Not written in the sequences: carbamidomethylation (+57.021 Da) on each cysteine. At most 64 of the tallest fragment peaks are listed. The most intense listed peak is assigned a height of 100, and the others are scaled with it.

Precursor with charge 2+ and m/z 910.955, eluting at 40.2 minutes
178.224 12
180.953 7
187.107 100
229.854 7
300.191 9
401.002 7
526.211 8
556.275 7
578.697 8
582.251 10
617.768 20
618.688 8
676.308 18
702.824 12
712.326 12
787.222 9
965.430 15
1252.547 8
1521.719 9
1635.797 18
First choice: YRATGTDAEESAVAVLPA (prob. 0.90)
Mods: none; Molecular formula: C78H125N21O29; Monoisotopic mass: 1819.8952 Da; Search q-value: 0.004; Residues whose order the peaks leave open: Y1-E9, E10-A12, A14-V15, P17-A18
Labelled peaks: y2 187.107, y3 300.191, b11-H2O²⁺ 582.251, b12-H2O²⁺ 617.768, b13²⁺ 676.308, b14-H2O²⁺ 702.824, b9 965.430, b12 1252.547, b15 1521.719

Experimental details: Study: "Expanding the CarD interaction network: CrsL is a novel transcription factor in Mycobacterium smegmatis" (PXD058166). Material from Mycolicibacterium smegmatis was analysed. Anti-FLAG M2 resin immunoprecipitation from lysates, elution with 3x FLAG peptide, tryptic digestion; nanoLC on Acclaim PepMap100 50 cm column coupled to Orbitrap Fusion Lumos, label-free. Experimental condition: material: cells; genotype: wild type (untagged); time: stationary phase (24 h); medium: Middlebrook 7H9 with 0.2% glycerol and 0.05% Tween 80; extract: anti-FLAG immunoprecipitation eluate. Protease: trypsin. MS2 spectra: HCD, acquired on Orbitrap Fusion Lumos.